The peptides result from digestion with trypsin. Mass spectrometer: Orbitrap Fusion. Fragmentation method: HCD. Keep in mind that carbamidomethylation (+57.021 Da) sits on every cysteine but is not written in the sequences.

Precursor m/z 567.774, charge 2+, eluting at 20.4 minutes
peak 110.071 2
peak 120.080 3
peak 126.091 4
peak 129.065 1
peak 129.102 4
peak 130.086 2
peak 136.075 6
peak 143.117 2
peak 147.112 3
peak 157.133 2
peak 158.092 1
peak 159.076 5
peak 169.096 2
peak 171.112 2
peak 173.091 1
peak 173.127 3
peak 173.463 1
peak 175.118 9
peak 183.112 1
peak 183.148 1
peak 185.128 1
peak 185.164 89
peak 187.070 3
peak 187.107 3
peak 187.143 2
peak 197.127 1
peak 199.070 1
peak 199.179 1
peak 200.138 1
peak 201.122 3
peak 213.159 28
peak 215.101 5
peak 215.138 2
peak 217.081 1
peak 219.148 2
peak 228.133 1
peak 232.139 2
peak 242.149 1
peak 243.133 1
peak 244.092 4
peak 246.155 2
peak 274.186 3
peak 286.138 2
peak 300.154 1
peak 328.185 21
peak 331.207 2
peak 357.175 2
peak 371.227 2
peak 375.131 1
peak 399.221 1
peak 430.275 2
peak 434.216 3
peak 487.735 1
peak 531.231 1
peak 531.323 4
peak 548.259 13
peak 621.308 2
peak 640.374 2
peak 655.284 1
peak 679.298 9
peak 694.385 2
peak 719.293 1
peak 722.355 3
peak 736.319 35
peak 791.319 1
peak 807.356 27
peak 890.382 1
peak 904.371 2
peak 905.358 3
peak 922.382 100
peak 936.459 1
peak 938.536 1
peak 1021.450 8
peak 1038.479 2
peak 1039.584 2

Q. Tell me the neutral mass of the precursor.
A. With 1.00728 as the proton mass, (m/z − 1.00728) × 2 = 1133.533 Da.

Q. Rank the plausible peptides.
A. LVDAGMNCVR, 99%

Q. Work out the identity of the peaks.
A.
* 175.118 = y1
* 274.186 = y2
* 434.216 = y3
* 548.259 = y4
* 679.298 = y5
* 736.319 = y6
* 807.356 = y7
* 922.382 = y8
* 1021.450 = y9
* 213.159 = b2
* 328.185 = b3
* 399.221 = b4
* 158.092 = y1-NH3
* 531.231 = y4-NH3
* 719.293 = y6-NH3
* 904.371 = y8-H2O
* 905.358 = y8-NH3
* 185.164 = a2
* 371.227 = a4
* 129.065 = internal AG
* 159.076 = internal DA-CO
* 187.070 = internal DA
* 187.107 = internal VD-CO
* 215.101 = internal VD
* 244.092 = internal DAG
* 286.138 = internal VDA
* 375.131 = internal DAGM